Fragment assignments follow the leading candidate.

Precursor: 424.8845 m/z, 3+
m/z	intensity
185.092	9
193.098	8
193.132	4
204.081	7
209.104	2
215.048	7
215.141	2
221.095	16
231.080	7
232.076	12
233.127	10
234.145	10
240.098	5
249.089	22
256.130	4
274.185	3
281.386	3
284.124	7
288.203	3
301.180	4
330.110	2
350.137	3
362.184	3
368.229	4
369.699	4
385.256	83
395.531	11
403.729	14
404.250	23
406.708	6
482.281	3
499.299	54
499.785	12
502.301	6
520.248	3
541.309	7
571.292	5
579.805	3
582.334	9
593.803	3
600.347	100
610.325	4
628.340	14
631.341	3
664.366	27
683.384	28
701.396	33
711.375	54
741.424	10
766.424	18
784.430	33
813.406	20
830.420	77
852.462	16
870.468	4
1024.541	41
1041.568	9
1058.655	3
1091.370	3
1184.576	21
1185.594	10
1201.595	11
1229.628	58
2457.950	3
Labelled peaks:
m/z 204.081: a2
m/z 232.076: b2
m/z 234.145: y2
m/z 404.250: y4
m/z 520.248: b9^2+
m/z 541.309: y5
m/z 610.325: y6-H2O
m/z 628.340: y6
m/z 741.424: y7
m/z 852.462: y8-H2O
m/z 870.468: y8
m/z 1024.541: y9-NH3
m/z 1041.568: y9
m/z 1184.576: y10-NH3
m/z 1201.595: y10
ID: AC(+57.02)K(+43.01)EISHAVSK
ID confidence: highly likely
Could also be: none
PTMs: carbamidomethylation on C2 and carbamylation on K3
Formula: C52H89N17O18S
Calculated mass: 1271.6292 Da
Mass error: +1.9 ppm
Explained intensity: 19%
Cleavages seen: 8 of 10
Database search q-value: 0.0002
Protein: Fructose-1,6-bisphosphatase class 1 (fbp, Q9HU73)
Residues: 33-43
Precursor neutral mass: 1271.632 Da

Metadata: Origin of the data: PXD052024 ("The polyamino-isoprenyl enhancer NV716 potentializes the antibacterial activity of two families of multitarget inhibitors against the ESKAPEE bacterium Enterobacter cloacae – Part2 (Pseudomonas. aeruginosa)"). Species: Pseudomonas aeruginosa BWHPSA046. Experimental condition: strain: PAO1; material: total cell lysate; extract: streptavidin enrichment of desthiobiotin-clicked proteins. Proteolysis was carried out with trypsin. Measurements were performed with Q Exactive Plus as the instrument. The peak lists were processed by MaxQuant, which moves fragments of known charge to their 1+ m/z.